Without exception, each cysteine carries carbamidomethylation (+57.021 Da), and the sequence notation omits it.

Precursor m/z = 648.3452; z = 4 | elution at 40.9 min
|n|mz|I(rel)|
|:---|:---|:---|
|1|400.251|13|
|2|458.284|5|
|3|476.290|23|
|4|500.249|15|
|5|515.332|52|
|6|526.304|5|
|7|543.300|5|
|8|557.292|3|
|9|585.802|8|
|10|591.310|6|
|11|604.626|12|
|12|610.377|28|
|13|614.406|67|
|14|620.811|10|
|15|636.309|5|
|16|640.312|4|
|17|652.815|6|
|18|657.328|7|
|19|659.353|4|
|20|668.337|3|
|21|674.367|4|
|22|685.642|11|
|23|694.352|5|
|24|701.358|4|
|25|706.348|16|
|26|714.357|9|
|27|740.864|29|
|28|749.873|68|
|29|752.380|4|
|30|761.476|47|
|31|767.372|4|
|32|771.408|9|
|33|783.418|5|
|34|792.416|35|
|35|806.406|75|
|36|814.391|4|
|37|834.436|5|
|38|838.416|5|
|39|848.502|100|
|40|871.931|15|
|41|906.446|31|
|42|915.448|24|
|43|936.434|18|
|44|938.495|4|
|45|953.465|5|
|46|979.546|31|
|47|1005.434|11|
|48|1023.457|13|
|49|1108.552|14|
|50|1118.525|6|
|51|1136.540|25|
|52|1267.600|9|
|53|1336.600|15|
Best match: AIKYPSEHRDVDSLMSFVNLLR
Probability correct: 90%
Alternative assignments: n/a
Chemical formula: C115H184N32O34S; Theoretical neutral mass: 2589.3373 Da; Error: +5.5 ppm; Bond coverage: 8 of 21; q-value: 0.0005; Neutral mass: 2589.352 Da; Stretches of unproven order: A1-Y4, P5-D12, N19-R22
Peak annotations: 458.284 (b4-H2O+) | 476.290 (b4+) | 500.249 (b13+++) | 515.332 (y4+) | 614.406 (y5+) | 706.348 (b12++) | 740.864 (b13-H2O++) | 749.873 (b13++) | 761.476 (y6+) | 771.408 (b7-H2O+) | 806.406 (b14++) | 848.502 (y7+) | 871.931 (b15++) | 906.446 (b16-H2O++) | 915.448 (b16++) | 979.546 (y8+)

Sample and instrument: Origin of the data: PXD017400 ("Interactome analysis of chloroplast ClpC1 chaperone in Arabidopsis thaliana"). Biological source: Arabidopsis thaliana. Sample details: material: rosette leaf, StrepTactin affinity eluate. The digestion used trypsin. The measurements were made on Q Exactive.